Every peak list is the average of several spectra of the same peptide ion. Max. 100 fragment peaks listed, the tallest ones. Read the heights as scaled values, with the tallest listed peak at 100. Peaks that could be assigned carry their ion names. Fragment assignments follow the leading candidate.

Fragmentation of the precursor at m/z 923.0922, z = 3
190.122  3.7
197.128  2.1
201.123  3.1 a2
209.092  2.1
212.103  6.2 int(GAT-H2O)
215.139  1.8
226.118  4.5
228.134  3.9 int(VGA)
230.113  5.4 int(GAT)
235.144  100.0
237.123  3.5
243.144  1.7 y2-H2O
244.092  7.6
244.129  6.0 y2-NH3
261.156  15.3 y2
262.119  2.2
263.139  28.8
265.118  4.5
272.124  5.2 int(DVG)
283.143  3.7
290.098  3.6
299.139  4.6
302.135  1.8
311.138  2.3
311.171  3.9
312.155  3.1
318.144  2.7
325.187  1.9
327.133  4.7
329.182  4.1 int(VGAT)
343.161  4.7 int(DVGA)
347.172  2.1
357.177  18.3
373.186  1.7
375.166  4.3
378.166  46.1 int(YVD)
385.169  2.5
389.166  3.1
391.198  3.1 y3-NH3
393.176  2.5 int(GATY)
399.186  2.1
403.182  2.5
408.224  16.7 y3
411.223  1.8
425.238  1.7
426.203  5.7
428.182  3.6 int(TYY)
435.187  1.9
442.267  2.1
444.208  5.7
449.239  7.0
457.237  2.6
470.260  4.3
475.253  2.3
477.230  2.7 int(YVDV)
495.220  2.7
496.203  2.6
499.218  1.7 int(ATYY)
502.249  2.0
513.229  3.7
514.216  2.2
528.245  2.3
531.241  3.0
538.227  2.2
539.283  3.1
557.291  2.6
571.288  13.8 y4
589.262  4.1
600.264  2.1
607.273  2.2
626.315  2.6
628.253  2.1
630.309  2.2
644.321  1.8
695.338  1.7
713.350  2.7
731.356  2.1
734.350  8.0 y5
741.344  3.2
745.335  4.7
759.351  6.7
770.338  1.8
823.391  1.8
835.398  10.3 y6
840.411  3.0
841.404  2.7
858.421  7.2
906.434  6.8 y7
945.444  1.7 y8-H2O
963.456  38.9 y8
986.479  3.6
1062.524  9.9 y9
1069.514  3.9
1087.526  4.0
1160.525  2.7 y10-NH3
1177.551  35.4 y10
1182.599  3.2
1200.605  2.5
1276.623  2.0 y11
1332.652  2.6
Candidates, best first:
1) DIEGIDDEDLVNYVDVGATYYFNK, probable
Modified residues: none | Share of listed intensity explained: 42% | Order not shown by the fragments: D1-Y13, N23-K24

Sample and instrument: Origin (species): Escherichia coli. Fragmentation by HCD.